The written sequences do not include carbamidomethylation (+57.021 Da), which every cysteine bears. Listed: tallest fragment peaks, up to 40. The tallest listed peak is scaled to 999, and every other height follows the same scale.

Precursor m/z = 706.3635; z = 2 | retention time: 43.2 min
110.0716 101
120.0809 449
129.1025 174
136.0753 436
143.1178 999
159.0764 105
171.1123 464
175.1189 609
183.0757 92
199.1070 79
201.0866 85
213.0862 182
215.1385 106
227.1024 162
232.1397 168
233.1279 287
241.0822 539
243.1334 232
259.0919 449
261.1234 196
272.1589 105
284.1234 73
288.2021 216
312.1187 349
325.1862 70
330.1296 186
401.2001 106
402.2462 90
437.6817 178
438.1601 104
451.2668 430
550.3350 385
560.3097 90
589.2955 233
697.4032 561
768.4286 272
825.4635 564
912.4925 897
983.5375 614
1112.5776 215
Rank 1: GIEEASGAFVYLR (firm, 99%)
Modifications: none | Source protein: Tyrosine-protein phosphatase non-receptor type 6 (PTPN6, P29350) | Neutral mass: 1410.712 Da
Peak assignments:
110.0716 101 unknown
120.0809 449 imm. F
129.1025 174 unknown
136.0753 436 imm. Y
143.1178 999 a2
159.0764 105 int AS
171.1123 464 b2
175.1189 609 y1
183.0757 92 int EA-H2O
199.1070 79 unknown
201.0866 85 int EA
213.0862 182 unknown
215.1385 106 int IE-CO
227.1024 162 unknown
232.1397 168 unknown
233.1279 287 unknown
241.0822 539 int EE-H2O
243.1334 232 int IE
259.0919 449 int EE
261.1234 196 unknown
272.1589 105 a3
284.1234 73 unknown
288.2021 216 y2
312.1187 349 int EEA-H2O
325.1862 70 unknown
330.1296 186 int EEA
401.2001 106 unknown
402.2462 90 unknown
437.6817 178 unknown
438.1601 104 unknown
451.2668 430 y3
550.3350 385 y4
560.3097 90 unknown
589.2955 233 unknown
697.4032 561 y5
768.4286 272 unknown
825.4635 564 y7
912.4925 897 y8
983.5375 614 y9
1112.5776 215 y10

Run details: organism=Homo sapiens. Note that fragmentation was by HCD.